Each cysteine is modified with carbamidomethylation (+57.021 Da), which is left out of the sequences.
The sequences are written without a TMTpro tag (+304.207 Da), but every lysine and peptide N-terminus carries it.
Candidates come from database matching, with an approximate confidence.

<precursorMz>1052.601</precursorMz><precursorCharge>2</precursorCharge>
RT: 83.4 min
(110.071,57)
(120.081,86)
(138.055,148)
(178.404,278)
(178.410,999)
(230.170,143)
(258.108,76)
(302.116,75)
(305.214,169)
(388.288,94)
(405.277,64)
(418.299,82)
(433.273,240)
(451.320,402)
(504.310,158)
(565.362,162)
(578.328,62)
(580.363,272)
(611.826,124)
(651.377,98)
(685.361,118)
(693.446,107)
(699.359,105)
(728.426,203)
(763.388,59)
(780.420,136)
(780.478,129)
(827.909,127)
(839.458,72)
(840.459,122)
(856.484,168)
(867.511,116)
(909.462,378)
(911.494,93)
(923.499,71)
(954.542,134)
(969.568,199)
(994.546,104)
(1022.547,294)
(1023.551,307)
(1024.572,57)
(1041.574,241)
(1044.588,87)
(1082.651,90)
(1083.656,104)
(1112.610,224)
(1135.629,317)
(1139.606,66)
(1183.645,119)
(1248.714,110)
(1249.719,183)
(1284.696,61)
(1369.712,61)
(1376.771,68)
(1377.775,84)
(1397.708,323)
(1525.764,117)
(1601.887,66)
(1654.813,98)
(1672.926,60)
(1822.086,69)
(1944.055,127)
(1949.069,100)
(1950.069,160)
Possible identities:
  QAFEEIILQYNK	99%
Formula: C85[13C]14H156N18[15N]4O27 | Calculated monoisotopic mass: 2103.1861 Da | Explained intensity: 41% | Bond coverage: 11 of 11 | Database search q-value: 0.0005 | Protein match: Autophagy-related protein 16-1 (ATG16L1, Q676U5) | Precursor neutral mass: 2103.187 Da | Order taken from the database: none
Peak labels: {"451.320": "y1", "565.362": "y2", "728.426": "y3", "856.484": "y4", "969.568": "y5", "1082.651": "y6", "433.273": "b1", "504.310": "b2", "651.377": "b3", "780.420": "b4", "909.462": "b5", "1022.547": "b6", "1135.629": "b7", "1248.714": "b8", "1376.771": "b9", "839.458": "y4-17", "763.388": "b4-17", "405.277": "a1", "994.546": "a6", "120.081": "immonium F", "305.214": "tag ion", "1023.551": "b6+i", "1083.656": "y6+i", "1377.775": "b9+i"}

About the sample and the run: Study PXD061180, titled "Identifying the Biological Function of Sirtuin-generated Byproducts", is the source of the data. The sample originates from Homo sapiens. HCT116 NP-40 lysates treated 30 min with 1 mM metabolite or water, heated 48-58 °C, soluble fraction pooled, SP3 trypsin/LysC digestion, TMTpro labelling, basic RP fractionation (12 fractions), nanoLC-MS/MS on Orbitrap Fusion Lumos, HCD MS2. Protein cleavage by trypsin. Instrument used: Orbitrap Fusion Lumos. Fragmentation used: HCD.